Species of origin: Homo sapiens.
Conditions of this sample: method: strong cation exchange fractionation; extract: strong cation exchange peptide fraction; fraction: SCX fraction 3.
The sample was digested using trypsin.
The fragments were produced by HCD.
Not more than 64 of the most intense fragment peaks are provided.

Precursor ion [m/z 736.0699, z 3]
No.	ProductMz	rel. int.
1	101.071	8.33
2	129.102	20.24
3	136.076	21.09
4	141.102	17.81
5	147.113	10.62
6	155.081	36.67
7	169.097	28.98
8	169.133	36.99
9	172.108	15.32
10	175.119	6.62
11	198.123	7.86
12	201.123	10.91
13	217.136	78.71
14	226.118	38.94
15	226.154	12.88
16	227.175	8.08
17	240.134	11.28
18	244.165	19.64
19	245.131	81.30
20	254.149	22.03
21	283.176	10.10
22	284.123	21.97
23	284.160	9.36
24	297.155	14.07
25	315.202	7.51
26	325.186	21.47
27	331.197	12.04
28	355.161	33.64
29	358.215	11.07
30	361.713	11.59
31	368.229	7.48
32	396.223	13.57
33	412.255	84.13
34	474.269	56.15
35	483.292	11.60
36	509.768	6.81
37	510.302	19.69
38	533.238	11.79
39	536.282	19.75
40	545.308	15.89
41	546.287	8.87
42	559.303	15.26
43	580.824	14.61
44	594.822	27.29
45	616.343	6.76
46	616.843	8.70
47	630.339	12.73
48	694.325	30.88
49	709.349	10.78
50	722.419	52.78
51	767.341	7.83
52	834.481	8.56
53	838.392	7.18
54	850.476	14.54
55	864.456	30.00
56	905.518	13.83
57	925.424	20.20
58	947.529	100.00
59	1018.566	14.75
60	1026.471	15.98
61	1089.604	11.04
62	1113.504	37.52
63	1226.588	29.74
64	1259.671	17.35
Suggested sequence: APADPGKAGVPGVAAPGAPAAAPPAK - 0.98
Chemical formula: C99H160N28O29
Precursor mass error: -1.2 ppm
Matched intensity: 58%
Protein match: Serine/threonine-protein kinase PLK1 (PLK1, P53350)
Residues: 13-38
Matched peaks: 129.102 = y1-H2O, 141.102 = a2, 147.113 = y1, 155.081 = int PG, 169.097 = b2, 201.123 = y2-NH3, 226.118 = int APG, 240.134 = b3, 254.149 = int GVP, 283.176 = int PGK, 284.123 = int PAD, 297.155 = int AAPG, 315.202 = y3, 325.186 = int AGVP, 355.161 = b4, 361.713 = y8(2+), 396.223 = int PGVAA, 412.255 = y4, 474.269 = y11(2+), 483.292 = y5, 509.768 = b12(2+), 510.302 = int PGKAGV, 545.308 = y13(2+), 559.303 = b13(2+), 594.822 = b14(2+), 630.339 = b15(2+), 722.419 = y8, 850.476 = y10, 864.456 = b10, 947.529 = y11, 1018.566 = y12, 1089.604 = y13, 1259.671 = b15